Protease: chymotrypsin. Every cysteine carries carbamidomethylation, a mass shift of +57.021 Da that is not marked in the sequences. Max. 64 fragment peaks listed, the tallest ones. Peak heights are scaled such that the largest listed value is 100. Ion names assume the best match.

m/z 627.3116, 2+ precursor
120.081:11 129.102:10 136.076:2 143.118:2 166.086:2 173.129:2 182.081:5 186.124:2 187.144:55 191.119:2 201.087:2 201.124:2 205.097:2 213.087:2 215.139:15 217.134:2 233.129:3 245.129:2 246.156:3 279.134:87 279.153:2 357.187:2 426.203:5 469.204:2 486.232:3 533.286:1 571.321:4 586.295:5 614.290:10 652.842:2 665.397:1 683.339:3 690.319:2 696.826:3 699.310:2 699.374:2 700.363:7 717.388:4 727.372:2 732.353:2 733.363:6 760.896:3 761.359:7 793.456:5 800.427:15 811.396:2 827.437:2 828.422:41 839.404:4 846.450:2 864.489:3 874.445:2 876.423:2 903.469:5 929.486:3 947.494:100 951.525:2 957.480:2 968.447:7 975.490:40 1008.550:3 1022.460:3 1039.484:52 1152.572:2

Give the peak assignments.
y1 +Y 182.08
y2 +P 279.13
y3 +F 426.20
y6 +REQ 839.40
y7 +E 968.45
y8 +A 1039.48
y9 +L 1152.57
b2 +TL 215.14
b5 +AER 571.32
b6 +E 700.36
b7 +Q 828.42
b8 +F 975.49
y8-NH3 1022.46
b6-NH3 683.34
b7-NH3 811.40
b8-H2O 957.48
a2 187.14
a7 800.43
a8 947.49
internal AE 201.09
internal FP-CO 217.13
internal FP 245.13
internal AER 357.19
internal AERE 486.23
imm(F) 120.08
imm(Y) 136.08

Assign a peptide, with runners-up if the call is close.
TLAEREQFPY 99%

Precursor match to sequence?
The m/z should be 627.3117 in theory, so the error is -0.1 ppm.